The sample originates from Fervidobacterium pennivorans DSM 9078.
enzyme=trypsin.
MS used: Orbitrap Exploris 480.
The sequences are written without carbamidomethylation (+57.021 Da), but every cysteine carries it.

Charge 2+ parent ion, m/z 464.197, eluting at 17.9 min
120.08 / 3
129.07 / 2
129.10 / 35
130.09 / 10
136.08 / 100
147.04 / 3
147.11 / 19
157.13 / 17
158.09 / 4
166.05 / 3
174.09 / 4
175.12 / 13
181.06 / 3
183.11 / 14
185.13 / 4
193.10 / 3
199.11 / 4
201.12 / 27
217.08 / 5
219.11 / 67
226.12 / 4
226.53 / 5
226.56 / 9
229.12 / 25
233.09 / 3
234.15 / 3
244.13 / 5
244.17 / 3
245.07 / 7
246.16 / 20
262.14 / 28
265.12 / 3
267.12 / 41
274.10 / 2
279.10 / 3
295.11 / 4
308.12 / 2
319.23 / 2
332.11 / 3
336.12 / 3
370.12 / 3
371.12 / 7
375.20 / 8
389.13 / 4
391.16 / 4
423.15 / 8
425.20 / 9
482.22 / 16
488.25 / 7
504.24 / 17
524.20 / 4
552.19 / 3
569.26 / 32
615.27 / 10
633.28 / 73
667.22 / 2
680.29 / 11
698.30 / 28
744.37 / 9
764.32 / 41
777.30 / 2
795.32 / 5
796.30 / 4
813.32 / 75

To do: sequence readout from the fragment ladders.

A precursor at m/z 464.197 with charge 2+ means a neutral mass of 926.379 Da.

The y series is read from the C-terminus and starts from water plus a proton (19.018):
y1 175.12: +156.10 = R
y2 246.16: +71.04 = A
y3 375.20: +129.04 = E
y4 504.24: +129.04 = E
y5 633.28: +129.04 = E
y6 764.32: +131.04 = M
From the final y ion to the full peptide (MH+): 163.07 = Y

This spectrum was matched to YMEEEAR, which has a computed mass of 926.380 Da.

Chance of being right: 0.99
Matched peaks: 175.12 [y1 +R] | 246.16 [y2 +A] | 375.20 [y3 +E] | 504.24 [y4 +E] | 633.28 [y5 +E] | 764.32 [y6 +M] | 295.11 [b2 +YM] | 158.09 [y1-NH3] | 615.27 [y5-H2O] | 267.12 [a2] | 136.08 [imm(Y)]